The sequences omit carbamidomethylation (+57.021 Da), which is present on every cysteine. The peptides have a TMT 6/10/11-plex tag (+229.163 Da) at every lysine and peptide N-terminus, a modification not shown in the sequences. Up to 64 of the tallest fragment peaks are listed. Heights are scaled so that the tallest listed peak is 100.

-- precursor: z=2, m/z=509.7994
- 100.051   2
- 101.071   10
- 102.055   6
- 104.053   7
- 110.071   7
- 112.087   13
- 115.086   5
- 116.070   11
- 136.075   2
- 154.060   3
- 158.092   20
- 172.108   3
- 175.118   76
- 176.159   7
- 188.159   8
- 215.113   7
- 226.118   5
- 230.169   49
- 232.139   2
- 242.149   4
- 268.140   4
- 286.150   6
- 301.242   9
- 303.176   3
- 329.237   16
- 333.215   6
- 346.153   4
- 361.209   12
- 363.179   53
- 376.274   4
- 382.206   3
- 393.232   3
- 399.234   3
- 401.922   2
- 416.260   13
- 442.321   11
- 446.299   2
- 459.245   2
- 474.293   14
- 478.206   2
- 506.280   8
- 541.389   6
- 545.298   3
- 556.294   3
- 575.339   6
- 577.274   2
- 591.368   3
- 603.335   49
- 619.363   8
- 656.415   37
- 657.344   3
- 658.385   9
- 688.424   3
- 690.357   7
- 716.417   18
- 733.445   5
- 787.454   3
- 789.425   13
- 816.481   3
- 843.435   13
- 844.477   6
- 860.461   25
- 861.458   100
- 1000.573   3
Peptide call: VIVDMGR
ID confidence: 99%
Other possibilities: none found
Mods: only the fixed ones
Molecular formula: C41[13C]4H80N11[15N]O12S
Theoretical neutral mass: 1017.5844 Da
Intensity explained: 44%
Protein: Importin N-terminal domain-containing protein (NEMVEDRAFT_v1g205085, A7S0X1)
Protein's organism: Nematostella vectensis
Neutral mass: 1017.584 Da
Peak labels: 104.053 (imm. M), 112.087 (imm. R-NH3), 158.092 (y1-NH3), 175.118 (y1), 215.113 (y2-NH3), 230.169 (cleaved tag), 232.139 (y2), 301.242 (a1), 329.237 (b1), 346.153 (y3-NH3), 363.179 (y3), 442.321 (b2), 478.206 (y4), 541.389 (b3), 577.274 (y5), 656.415 (b4), 690.357 (y6), 787.454 (b5), 816.481 (a6), 844.477 (b6)

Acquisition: This sample is of Nematostella vectensis origin. Recorded for this sample: material: decellularized mesoglea (extracellular matrix). The protein sample was treated with trypsin for digestion. Measurements were performed with Q Exactive as the instrument.